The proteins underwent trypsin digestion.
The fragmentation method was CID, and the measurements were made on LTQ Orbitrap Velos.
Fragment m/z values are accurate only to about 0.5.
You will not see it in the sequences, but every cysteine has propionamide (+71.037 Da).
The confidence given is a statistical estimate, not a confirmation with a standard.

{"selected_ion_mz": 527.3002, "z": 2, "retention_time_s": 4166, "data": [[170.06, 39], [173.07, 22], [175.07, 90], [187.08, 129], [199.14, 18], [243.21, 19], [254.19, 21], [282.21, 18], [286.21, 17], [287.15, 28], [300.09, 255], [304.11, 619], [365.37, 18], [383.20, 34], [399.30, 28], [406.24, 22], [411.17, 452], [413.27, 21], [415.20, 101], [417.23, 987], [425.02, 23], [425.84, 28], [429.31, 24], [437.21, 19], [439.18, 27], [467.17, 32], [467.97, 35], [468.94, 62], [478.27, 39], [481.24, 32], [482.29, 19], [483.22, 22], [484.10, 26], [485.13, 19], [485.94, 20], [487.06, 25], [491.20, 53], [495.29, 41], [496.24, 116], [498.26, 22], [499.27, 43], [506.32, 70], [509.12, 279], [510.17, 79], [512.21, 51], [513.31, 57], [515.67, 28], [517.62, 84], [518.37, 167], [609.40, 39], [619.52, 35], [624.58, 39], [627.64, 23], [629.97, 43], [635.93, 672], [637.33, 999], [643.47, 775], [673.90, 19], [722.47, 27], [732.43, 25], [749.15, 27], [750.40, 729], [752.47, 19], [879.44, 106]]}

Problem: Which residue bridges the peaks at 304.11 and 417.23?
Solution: Gap: 113.12 | Match: leucine or isoleucine (L/I) | Residue mass: 113.08

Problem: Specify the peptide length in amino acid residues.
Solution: 9 residues in total.

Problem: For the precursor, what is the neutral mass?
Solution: 1052.586 Da; that is (m/z − 1.00728) times 2.

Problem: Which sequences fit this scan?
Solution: (pyro)-QLGELLIER, almost certain, 99%

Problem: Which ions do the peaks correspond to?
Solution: 175.07 y1 | 304.11 y2 | 417.23 y3 | 643.47 y5 | 415.20 y7(2+) | 411.17 b4 | 637.33 b6 | 750.40 b7 | 879.44 b8 | 287.15 y2-NH3 | 399.30 y3-H2O | 512.21 y4-H2O | 513.31 y4-NH3 | 506.32 b5-H2O | 732.43 b7-H2O | 254.19 a3 | 383.20 a4 | 496.24 a5 | 518.37 p-H2O(2+)

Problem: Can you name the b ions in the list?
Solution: b4, b6, b7 and b8.

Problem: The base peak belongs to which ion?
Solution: m/z 637.33 is assigned as b6, that is, the first 6 residues (QLGELL), charge 1+.

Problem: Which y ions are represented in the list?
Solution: y1, y2, y3, y5 and y7.